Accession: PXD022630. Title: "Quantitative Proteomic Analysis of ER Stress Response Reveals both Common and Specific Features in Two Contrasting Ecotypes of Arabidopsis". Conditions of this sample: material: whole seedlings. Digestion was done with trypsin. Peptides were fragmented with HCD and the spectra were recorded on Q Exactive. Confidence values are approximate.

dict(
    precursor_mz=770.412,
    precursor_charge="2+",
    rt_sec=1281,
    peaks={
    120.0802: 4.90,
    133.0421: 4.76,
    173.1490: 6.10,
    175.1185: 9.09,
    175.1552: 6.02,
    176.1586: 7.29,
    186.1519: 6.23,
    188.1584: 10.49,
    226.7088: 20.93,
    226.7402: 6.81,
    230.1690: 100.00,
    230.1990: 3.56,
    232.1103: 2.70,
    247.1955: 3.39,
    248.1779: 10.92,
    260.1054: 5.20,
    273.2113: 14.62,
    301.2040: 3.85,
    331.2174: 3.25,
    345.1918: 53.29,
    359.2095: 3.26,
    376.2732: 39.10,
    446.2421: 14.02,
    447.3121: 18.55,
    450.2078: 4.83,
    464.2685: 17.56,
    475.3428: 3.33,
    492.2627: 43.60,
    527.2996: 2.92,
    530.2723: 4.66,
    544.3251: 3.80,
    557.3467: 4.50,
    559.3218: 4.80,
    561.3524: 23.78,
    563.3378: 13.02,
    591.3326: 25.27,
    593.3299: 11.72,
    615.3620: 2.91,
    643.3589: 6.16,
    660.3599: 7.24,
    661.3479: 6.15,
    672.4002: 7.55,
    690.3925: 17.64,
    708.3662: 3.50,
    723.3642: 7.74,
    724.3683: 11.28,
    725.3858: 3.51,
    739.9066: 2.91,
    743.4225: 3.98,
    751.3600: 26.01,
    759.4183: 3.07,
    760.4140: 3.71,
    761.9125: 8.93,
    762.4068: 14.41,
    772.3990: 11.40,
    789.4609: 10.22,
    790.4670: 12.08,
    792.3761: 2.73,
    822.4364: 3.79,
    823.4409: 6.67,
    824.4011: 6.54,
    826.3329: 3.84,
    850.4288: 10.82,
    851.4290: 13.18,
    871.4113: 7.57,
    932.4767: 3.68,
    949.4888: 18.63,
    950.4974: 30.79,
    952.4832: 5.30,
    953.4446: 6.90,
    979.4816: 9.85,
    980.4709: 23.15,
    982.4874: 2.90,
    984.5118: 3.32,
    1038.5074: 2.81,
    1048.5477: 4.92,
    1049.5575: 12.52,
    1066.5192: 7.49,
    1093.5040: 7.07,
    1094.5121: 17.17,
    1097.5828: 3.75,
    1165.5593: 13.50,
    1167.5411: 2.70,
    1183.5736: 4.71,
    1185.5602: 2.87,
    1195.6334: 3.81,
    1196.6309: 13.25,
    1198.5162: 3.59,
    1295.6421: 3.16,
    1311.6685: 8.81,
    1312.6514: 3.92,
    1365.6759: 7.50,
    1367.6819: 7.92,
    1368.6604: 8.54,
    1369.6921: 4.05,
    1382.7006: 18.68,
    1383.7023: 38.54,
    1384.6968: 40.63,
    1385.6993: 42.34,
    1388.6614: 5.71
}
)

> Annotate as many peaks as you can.
230.17 is whole tag, 345.19 is b1, 492.26 is b2, 376.27 is y1, 751.36 is b4, 591.33 is b3, 561.35 is y3, 949.49 is y6, 447.31 is y2, 690.39 is y4, 464.27 is a2, 762.41 is precursor-NH3^2 iso1, 563.34 is a3, 850.43 is b5, 789.46 is y5, 979.48 is b6, 761.91 is precursor-NH3^2, 723.36 is a4, 1093.50 is b7, 1048.55 is y7, 120.08 is F immonium, 133.04 is C(cam) immonium, 1195.63 is y8, 544.33 is y3-NH3, 822.44 is a5, 932.48 is y6-NH3

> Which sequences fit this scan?
[+229.1629]-DFVC[+57.0215]VENAK[+229.1629] [very strong, 99%]